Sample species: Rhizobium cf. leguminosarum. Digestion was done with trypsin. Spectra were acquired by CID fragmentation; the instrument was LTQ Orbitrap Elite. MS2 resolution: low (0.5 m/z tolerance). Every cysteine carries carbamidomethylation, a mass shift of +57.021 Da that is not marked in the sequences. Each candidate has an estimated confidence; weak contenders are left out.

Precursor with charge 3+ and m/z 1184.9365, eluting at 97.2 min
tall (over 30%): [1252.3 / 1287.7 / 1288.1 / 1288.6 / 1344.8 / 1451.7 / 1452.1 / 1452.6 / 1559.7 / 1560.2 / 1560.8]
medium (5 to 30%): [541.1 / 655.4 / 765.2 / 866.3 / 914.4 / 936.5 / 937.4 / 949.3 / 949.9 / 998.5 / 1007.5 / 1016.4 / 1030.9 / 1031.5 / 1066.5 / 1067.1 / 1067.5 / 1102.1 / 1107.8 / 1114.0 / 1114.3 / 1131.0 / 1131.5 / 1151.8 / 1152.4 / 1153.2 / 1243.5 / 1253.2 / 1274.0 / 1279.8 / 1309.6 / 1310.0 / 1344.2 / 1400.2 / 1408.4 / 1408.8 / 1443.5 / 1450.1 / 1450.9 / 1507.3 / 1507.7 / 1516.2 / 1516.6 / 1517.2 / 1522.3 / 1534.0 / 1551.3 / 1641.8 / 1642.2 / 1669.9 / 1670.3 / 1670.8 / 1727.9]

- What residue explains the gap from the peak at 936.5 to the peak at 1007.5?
  The two peaks differ by 71.0; this matches alanine (A), residue mass 71.0.

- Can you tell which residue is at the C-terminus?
  That is lysine (K).

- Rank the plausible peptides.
  - TLGYSESQIAEIEAYAVGHGNLNQAPAINPPSLK, 0.99

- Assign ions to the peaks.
  - 1288.1: y25^2+
- 1560.2: y30^2+
- 1452.1: y28^2+
- 1252.3: y24^2+
- 936.5: y9
- 1131.5: y22^2+
- 1669.9: y32^2+
- 1031.5: y20^2+
- 1344.2: y26^2+
- 541.1: y5
- 1450.1: b28^2+
- 1516.2: y29^2+
- 949.9: y19^2+
- 1007.5: y10
- 1408.4: y27^2+
- 1309.6: b25^2+
- 1066.5: y21^2+
- 655.4: y6
- 1274.0: b24^2+
- 937.4: y9 iso1
- 914.4: y18^2+
- 866.3: b8
- 1727.9: y17
- 1152.4: b22^2+
- 1534.0: y15

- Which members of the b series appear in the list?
  b8, b22, b24, b25 and b28.

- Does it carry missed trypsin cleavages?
  No site was missed.

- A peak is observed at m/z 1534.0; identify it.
  Ion y15 is the peak at m/z 1534.0: the last 15 residues (GNLNQAPAINPPSLK), charge 1+.